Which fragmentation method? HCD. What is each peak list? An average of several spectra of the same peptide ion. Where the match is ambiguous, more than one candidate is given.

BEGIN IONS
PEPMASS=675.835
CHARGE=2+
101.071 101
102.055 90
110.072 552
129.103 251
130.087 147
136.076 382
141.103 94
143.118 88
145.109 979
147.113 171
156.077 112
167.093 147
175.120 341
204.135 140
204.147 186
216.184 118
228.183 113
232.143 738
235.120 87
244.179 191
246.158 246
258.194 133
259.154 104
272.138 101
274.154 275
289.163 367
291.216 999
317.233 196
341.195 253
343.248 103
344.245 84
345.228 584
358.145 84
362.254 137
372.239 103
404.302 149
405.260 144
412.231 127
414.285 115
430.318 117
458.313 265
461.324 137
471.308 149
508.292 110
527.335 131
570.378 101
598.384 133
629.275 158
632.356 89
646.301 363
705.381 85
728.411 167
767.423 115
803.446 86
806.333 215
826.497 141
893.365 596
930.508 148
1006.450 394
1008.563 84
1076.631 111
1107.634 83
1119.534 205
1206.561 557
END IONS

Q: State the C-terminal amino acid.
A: Arginine, symbol R.

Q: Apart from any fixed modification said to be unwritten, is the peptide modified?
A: Yes. Modification entry: an iTRAQ 4-plex tag on the N-terminus and carbamidomethylation on C5.

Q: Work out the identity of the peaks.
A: 175.12 -> y1 | 289.16 -> y2 | 646.30 -> y5 | 806.33 -> y6 | 893.37 -> y7 | 1006.45 -> y8 | 1119.53 -> y9 | 232.14 -> b1 | 345.23 -> b2 | 458.31 -> b3 | 705.38 -> b5 | 272.14 -> y2-NH3 | 629.28 -> y5-NH3 | 527.34 -> b4-H2O | 204.15 -> a1 | 317.23 -> a2 | 430.32 -> a3 | 358.15 -> int PME | 102.06 -> immonium E | 145.11 -> whole tag

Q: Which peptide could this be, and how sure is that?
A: (+144.10)-SILSC(+57.02)PMENR
Certainty: 0.99